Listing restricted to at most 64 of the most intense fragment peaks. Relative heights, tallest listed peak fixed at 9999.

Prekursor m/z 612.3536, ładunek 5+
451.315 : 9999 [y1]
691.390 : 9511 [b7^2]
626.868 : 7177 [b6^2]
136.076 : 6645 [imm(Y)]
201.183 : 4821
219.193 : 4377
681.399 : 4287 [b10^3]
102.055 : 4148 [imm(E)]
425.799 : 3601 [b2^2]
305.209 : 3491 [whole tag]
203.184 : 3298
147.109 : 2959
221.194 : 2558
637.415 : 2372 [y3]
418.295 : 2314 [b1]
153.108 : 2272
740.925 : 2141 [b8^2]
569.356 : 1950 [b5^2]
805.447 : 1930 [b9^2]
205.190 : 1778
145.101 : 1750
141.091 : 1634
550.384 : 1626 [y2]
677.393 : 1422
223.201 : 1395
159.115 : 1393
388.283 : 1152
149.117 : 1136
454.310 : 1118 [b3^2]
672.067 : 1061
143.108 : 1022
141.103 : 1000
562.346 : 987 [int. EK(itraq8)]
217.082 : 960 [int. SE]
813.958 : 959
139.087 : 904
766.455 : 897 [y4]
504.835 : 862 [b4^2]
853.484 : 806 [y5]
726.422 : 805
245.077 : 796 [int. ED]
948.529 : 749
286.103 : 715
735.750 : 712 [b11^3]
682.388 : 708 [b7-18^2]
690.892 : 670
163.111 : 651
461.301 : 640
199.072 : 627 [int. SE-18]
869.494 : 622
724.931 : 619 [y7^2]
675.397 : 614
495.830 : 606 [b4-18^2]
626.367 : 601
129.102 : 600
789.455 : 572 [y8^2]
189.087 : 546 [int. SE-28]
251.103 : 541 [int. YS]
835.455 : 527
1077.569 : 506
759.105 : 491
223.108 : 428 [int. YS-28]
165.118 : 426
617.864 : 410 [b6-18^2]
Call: (itraq8)-LK(itraq8)GTEDEVEK(itraq8)YSESVK(itraq8) - 99%
Modified residues: an iTRAQ 8-plex tag on the N-terminus, an iTRAQ 8-plex tag on K2, an iTRAQ 8-plex tag on K10 and an iTRAQ 8-plex tag on K16 | Share of listed intensity explained: 62% | Protein: Tropomyosin alpha-4 chain (TPM2, A0A8C2P9W8) | Position in protein: 187-202 | Taxon: Capra hircus | Observed mass: 3056.732 Da | Order not fixed by the main ion series: none

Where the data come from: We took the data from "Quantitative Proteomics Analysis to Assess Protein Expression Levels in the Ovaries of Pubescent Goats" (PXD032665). The sample analysed here came from Capra hircus. The sample: strain: Anhui white goat; material: ovary; itraq mix: prepubertal and pubertal ovaries. The peptides result from digestion with trypsin. Recorded on Q Exactive HF.